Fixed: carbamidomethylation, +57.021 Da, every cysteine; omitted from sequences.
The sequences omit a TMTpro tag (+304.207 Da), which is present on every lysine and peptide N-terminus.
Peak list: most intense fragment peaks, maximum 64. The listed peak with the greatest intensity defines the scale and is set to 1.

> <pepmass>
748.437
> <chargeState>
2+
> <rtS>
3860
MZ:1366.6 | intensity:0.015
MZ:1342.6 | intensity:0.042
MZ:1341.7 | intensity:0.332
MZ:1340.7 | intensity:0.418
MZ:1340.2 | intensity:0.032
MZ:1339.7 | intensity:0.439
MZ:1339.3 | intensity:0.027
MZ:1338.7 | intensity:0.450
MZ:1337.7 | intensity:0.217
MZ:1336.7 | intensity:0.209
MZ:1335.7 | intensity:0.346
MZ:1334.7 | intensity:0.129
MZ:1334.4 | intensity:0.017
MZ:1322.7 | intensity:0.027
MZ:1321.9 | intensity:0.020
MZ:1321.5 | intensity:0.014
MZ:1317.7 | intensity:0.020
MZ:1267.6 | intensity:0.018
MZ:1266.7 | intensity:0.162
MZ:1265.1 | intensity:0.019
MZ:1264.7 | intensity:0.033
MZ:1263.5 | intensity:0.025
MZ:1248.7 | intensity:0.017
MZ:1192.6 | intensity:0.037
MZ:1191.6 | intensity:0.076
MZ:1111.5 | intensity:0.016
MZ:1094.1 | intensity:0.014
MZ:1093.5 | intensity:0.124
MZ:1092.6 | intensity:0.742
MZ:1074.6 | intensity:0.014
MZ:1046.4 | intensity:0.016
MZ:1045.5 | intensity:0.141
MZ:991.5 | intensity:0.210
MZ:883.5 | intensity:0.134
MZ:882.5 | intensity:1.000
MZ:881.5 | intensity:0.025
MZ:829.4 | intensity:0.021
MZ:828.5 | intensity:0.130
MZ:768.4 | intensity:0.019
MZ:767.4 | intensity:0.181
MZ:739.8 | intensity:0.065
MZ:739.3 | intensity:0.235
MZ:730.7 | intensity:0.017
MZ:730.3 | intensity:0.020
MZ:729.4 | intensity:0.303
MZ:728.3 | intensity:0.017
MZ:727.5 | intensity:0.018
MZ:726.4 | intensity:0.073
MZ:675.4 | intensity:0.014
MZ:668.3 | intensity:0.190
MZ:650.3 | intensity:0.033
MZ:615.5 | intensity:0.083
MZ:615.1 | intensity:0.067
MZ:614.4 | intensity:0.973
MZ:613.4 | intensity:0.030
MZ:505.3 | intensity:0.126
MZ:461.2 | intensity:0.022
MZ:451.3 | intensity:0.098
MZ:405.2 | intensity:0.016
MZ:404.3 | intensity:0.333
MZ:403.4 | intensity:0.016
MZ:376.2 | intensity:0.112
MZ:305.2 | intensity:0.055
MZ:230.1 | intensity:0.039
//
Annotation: a(1) = 376.2, b(1) = 404.3, b(1) 13C = 405.2, y(1) = 451.3, b(2) = 505.3, y(2) = 614.4, b(3)-18 = 650.3, b(3) = 668.3, y(3) = 729.4, y(3) 13C = 730.3, p-18(2+) = 739.3, b(4) = 767.4, b(4) 13C = 768.4, y(4) = 828.5, y(4) 13C = 829.4, b(5) = 882.5, b(5) 13C = 883.5, y(5) = 991.5, b(6) = 1045.5, b(6) 13C = 1046.4, y(6)-18 = 1074.6, y(6) = 1092.6, y(6) 13C = 1093.5
ID: VTYVDYK (99%)
Modified residues: only the fixed ones; Formula: C58[13C]14H112N10[15N]4O19; Bond coverage: 6 of 6; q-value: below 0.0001; Organism: Streptomyces formicae; Precursor neutral mass: 1494.859 Da

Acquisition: Sample species: Streptomyces formicae. Experimental condition: material: whole-cell biomass; medium: SFM agar; time: 5 days growth. Peptides were generated by digestion with trypsin. The spectra come from Orbitrap Eclipse, and fragmentation was by CID. Fragment tolerance: 0.5 m/z.